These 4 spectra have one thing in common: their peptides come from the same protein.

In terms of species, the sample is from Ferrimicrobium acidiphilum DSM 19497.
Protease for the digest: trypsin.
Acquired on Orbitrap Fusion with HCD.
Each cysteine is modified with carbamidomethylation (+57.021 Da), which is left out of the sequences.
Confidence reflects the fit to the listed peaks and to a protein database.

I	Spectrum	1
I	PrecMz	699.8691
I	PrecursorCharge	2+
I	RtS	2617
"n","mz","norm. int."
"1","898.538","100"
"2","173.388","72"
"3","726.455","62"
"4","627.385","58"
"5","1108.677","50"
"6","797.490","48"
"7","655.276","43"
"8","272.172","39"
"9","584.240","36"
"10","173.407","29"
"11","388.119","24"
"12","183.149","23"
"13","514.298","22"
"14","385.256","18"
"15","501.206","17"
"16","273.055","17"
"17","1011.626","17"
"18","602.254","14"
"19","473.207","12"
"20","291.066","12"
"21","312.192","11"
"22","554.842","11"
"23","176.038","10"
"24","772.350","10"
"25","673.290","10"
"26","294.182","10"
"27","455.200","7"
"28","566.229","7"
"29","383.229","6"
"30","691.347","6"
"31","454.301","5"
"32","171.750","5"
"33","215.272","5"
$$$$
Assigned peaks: y2 at 272.172, y3 at 385.256, y4 at 514.298, y5 at 627.385, y6 at 726.455, y7 at 797.490, y8 at 898.538, y9 at 1011.626, y10 at 1108.677, y10^2 at 554.842, b1 at 176.038, b2 at 291.066, b3 at 388.119, b4 at 501.206, b5 at 602.254, b6 at 673.290, b7 at 772.350, b2-H2O at 273.055, b5-H2O at 584.240, b6-H2O at 655.276, a4 at 473.207, internal-PIT-H2O at 294.182, internal-PIT at 312.192, internal-PITA at 383.229
Putative peptide: [+27.9949]-M[+15.9949]DPITAVIEIPR
Confidence: probable

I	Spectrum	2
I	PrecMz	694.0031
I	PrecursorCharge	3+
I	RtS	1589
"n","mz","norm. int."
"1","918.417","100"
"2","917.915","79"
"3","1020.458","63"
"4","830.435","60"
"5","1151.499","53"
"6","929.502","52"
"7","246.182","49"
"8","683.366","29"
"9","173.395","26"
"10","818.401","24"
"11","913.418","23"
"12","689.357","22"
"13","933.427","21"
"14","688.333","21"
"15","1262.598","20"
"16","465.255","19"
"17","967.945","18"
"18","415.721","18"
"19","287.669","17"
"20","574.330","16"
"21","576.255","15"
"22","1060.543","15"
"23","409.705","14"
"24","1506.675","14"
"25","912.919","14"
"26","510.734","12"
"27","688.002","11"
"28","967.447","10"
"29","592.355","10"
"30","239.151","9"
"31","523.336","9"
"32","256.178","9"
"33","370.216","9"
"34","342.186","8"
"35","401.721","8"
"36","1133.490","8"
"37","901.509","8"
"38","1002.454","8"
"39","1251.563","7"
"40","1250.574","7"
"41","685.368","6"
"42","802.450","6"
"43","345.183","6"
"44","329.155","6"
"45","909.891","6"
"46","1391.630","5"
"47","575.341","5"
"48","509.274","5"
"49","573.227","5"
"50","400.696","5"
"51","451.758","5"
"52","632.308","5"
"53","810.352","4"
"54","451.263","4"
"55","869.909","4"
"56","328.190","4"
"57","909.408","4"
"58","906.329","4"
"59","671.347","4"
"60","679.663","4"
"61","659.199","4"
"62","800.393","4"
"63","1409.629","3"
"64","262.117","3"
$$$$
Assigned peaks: y2 at 246.182, y5 at 574.330, y5^2 at 287.669, y6 at 689.357, y6^2 at 345.183, y7 at 818.401, y7^2 at 409.705, y8 at 933.427, y9 at 1020.458, y9^2 at 510.734, y10 at 1151.499, y10^2 at 576.255, y11 at 1250.574, y16^2 at 912.919, b2 at 256.178, b5 at 523.336, b6 at 683.366, b6^2 at 342.186, b7 at 830.435, b7^2 at 415.721, b8 at 929.502, b8^2 at 465.255, b9 at 1060.543, b11 at 1262.598, b13 at 1506.675, b16^2 at 917.915, b17^2 at 967.447, y6-H2O at 671.347, y7-H2O at 800.393, y7-H2O^2 at 400.696, y9-H2O at 1002.454, y10-H2O at 1133.490, b2-NH3 at 239.151, b16-NH3^2 at 909.408, a8 at 901.509, precursor-H2O^3 at 688.002, precursor-NH3^3 at 688.333, internal-N[+0.9840]GR at 329.155, y16^2 isotope at 913.418, b16^2 isotope at 918.417, b17^2 isotope at 967.945
Putative peptide: VRPVACFVMSDEN[+0.9840]GRDVK
Confidence: secure

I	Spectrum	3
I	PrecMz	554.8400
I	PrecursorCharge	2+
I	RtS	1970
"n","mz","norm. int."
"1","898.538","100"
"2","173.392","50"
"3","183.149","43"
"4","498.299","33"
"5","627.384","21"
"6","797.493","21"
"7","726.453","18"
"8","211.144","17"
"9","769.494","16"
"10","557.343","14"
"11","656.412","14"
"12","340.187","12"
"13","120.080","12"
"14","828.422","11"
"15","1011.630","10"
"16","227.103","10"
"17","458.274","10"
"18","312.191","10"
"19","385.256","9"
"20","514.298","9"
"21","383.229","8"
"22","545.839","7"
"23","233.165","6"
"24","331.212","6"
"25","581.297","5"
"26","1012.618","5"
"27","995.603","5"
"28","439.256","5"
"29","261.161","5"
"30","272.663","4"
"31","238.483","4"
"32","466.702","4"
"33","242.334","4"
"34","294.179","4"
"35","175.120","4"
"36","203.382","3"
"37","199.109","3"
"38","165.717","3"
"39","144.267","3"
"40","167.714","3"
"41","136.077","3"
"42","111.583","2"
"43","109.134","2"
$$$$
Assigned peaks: y1 at 175.120, y3 at 385.256, y4 at 514.298, y5 at 627.384, y6 at 726.453, y7 at 797.493, y8 at 898.538, y9 at 1011.630, b2 at 211.144, b3 at 312.191, b4 at 383.229, b3-H2O at 294.179, a2 at 183.149, precursor-H2O^2 at 545.839, internal-EIP at 340.187
Putative peptide: PITAVIEIPR
Confidence: secure

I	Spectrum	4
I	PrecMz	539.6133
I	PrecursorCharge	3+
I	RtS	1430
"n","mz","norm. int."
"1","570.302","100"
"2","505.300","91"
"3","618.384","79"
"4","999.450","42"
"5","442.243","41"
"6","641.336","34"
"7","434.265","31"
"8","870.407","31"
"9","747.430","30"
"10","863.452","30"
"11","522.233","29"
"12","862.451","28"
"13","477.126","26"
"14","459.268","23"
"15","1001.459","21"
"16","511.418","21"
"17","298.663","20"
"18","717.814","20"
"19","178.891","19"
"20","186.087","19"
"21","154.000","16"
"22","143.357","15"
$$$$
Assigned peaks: y4 at 434.265, y5 at 505.300, y6 at 618.384, y7 at 747.430, y8 at 862.451, b4 at 442.243, b5 at 570.302, b6 at 641.336, b8 at 870.407, b9 at 999.450, internal-GQ at 186.087, y8 isotope at 863.452
Putative peptide: RDLGQANDEIATSVK
Confidence: secure

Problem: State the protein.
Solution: Inorganic pyrophosphatase (ppa, A0A0D8FST2).

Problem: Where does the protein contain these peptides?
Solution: MDPITAVIEIPR (1-12), PITAVIEIPR (3-12), VRPVACFVMSDENGRDVK (75-92), RDLGQANDEIATSVK (142-156).

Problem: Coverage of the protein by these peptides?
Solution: 45 of the 160 residues, or 28%.